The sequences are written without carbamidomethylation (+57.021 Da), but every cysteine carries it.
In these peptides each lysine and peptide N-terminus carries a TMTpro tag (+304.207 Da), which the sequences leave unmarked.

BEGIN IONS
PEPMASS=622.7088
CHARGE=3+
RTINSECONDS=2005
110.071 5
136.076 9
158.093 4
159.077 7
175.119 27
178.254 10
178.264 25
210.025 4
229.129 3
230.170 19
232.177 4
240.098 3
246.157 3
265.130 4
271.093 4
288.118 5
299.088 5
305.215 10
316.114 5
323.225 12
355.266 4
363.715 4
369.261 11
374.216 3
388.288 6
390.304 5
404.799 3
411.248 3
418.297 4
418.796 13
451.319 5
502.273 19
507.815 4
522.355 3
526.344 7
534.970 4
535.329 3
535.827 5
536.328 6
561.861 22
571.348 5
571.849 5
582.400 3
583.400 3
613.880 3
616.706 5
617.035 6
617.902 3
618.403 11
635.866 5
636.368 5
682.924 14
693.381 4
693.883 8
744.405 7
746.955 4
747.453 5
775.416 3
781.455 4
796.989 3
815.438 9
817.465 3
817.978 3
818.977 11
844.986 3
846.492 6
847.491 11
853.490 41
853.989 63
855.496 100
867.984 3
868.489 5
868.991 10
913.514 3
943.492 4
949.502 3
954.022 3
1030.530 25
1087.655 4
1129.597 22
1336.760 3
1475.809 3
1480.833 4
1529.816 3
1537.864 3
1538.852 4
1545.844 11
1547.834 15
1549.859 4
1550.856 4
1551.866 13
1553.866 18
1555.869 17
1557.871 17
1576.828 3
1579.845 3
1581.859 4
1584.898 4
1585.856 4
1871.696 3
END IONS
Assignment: KVSQALEQQAR [0.99]
PTMs: only the fixed ones
Chemical formula: C68[13C]14H142N20[15N]4O24
Calculated monoisotopic mass: 1865.0980 Da
Precursor mass error: +3.5 ppm
Explained intensity: 27%
Cleavages seen: 10 of 10
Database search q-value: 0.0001
Residues whose order the peaks leave open: none
Ion assignments:
- y1-NH3, 158.093
- y1, 175.119
- y2-NH3, 229.129
- y2, 246.157
- intact tag, 305.215
- b1 2+, 369.261
- y3, 374.216
- b2 2+, 418.796
- y4, 502.273
- b4 2+, 526.344
- b5 2+, 561.861
- p-H2O 3+, 616.706
- p-NH3 3+, 617.035
- b6 2+, 618.403
- b7 2+, 682.924
- y6, 744.405
- b8 2+, 746.955
- b8 2+ M+1, 747.453
- y7, 815.438
- y8, 943.492
- y9, 1030.530
- y10, 1129.597

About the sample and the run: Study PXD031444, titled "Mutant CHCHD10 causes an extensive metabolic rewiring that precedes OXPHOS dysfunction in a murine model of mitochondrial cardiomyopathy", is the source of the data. The analysed material came from Mus musculus. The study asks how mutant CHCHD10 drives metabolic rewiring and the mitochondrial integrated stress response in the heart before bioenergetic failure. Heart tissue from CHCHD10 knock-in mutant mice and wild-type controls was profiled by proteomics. Sample conditions: material: heart. The proteins were cleaved with trypsin. Run on Orbitrap Fusion Lumos, fragmented with HCD.